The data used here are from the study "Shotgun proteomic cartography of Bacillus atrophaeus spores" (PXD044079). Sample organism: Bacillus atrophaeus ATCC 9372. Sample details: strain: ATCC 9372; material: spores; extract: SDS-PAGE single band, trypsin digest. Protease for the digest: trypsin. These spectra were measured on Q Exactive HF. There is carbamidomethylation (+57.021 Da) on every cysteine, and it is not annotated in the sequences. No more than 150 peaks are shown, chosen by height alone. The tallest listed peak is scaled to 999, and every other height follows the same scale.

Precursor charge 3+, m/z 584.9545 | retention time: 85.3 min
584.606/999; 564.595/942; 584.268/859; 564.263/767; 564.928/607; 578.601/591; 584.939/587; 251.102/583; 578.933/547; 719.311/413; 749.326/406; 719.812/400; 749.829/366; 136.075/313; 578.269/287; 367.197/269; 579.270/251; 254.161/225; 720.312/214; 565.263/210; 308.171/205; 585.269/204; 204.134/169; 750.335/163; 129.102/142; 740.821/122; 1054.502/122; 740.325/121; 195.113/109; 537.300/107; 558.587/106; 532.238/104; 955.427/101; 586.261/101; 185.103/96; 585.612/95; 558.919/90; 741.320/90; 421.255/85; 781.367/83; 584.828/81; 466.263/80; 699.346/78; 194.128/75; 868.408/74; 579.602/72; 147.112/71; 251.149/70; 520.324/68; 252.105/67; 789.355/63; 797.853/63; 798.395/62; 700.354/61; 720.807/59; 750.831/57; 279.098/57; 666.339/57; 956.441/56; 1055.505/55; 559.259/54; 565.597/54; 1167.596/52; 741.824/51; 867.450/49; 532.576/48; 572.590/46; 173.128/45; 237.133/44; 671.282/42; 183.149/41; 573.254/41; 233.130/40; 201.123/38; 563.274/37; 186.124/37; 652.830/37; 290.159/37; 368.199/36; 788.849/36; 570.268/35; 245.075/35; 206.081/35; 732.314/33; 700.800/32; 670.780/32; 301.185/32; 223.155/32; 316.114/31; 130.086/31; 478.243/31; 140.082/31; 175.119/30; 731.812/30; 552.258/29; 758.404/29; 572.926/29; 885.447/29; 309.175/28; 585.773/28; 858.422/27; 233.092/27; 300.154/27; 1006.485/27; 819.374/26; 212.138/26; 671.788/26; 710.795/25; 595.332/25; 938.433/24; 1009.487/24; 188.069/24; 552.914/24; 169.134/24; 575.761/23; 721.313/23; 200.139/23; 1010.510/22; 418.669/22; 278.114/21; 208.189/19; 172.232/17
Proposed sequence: DYGLHIVSSDEAVYGK
ID confidence: firm
Bond coverage: 13 of 15; Protein's organism: Bacillus atrophaeus; Precursor neutral mass: 1751.842 Da; Order not shown by the fragments: D1-Y2, G3-L4
Assignments:
m/z 147.112: y1
m/z 204.134: y2
m/z 367.197: y3
m/z 466.263: y4
m/z 537.300: y5
m/z 666.339: y6
m/z 781.367: y7
m/z 868.408: y8
m/z 955.427: y9
m/z 1054.502: y10
m/z 1167.596: y11
m/z 652.830: y12^2
m/z 279.098: b2
m/z 699.346: b6
m/z 885.447: b8
m/z 129.102: y1-18
m/z 130.086: y1-17
m/z 186.124: y2-18
m/z 867.450: b8-18
m/z 251.102: a2
m/z 300.154: internal-EAV
m/z 308.171: internal-GLH
m/z 316.114: internal-DEA
m/z 421.255: internal-GLHI
m/z 136.075: immonium Y
m/z 252.105: a2 iso1
m/z 309.175: internal-GLH iso1
m/z 368.199: y3 iso1
m/z 700.354: b6 iso1
m/z 1055.505: y10 iso1